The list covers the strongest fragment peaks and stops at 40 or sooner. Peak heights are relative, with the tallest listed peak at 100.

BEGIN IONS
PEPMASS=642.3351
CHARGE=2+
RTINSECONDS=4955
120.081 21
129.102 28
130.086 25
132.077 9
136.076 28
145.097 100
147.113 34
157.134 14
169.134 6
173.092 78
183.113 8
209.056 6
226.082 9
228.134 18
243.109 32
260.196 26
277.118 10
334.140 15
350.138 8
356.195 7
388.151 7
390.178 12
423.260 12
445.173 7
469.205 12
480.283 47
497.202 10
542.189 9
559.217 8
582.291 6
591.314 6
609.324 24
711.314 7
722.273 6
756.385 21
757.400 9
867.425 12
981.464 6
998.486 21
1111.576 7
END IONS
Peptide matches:
* TAINQFEGYIK - secure
PTMs: none
Formula: C59H90N14O18
Calculated mass: 1282.6558 Da
Mass error: -0.1 ppm
Explained intensity: 83%
From protein: Lon protease (lon, B4EU55)
Location: 133-143
Organism: Proteus mirabilis
Stretches of unproven order: T1-A2, N4-Q5
Ion assignments: 147.11 y(1), 260.20 y(2), 423.26 y(3), 480.28 y(4), 609.32 y(5), 756.39 y(6), 998.49 y(8), 1111.58 y(9), 173.09 b(2), 129.10 y(1)-H2O, 130.09 y(1)-NH3, 591.31 y(5)-H2O, 867.43 y(7)-NH3, 981.46 y(8)-NH3, 145.10 a(2), 228.13 int(IN), 243.11 int(NQ), 277.12 int(FE), 334.14 int(FEG), 350.14 int(EGY), 356.20 int(INQ), 390.18 int(NQF), 497.20 int(FEGY), 120.08 imm(F), 136.08 imm(Y)

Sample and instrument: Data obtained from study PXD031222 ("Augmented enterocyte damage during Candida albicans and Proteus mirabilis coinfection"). Species listed for the study: Candida albicans and Proteus mirabilis HI4320. The sample: strain: HI4320; medium: KBM cell culture medium; treatment: none (unconditioned medium); time: 5 h. Protein digestion was performed with trypsin. Run on Q Exactive HF.